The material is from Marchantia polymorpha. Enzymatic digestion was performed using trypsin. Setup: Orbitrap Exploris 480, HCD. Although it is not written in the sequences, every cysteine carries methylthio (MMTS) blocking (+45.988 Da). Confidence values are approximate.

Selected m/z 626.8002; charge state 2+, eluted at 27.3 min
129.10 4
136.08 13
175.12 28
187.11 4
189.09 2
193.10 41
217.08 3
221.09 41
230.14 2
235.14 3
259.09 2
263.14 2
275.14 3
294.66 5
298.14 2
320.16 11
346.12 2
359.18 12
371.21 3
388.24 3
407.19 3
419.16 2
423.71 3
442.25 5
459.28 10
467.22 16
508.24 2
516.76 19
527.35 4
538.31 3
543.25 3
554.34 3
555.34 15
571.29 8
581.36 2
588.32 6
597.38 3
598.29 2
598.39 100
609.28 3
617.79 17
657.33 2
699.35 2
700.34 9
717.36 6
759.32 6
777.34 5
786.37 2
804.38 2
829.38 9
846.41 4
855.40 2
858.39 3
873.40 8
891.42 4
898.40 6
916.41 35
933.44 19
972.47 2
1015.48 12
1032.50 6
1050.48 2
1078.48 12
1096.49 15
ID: GYVSEEEAGRR - high, 99%
Modified residues: none | Formula: C51H81N17O20 | Intensity explained: 65% | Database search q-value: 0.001 | Observed mass: 1251.586 Da | Order not fixed by the main ion series: G9-R10
Explained peaks: imm. Y = 136.08, y1 = 175.12, int(VS) = 187.11, int(SE-CO) = 189.09, a2 = 193.10, int(SE) = 217.08, b2 = 221.09, int(YV-CO) = 235.14, int(EE) = 259.09, int(YV) = 263.14, y5++ = 294.66, b3 = 320.16, int(SEE) = 346.12, y6++ = 359.18, y3-NH3 = 371.21, y3 = 388.24, b4 = 407.19, y7++ = 423.71, y4-NH3 = 442.25, y4 = 459.28, y8++ = 467.22, y9-NH3++ = 508.24, y9++ = 516.76, y5-NH3 = 571.29, y5 = 588.32, y10++ = 598.29, prec-H2O++ = 617.79, y6-H2O = 699.35, y6-NH3 = 700.34, y6 = 717.36, y7-NH3 = 829.38, y7 = 846.41, y8-NH3 = 916.41, y8 = 933.44, y9-NH3 = 1015.48, y9 = 1032.50, a10 = 1050.48, b10 = 1078.48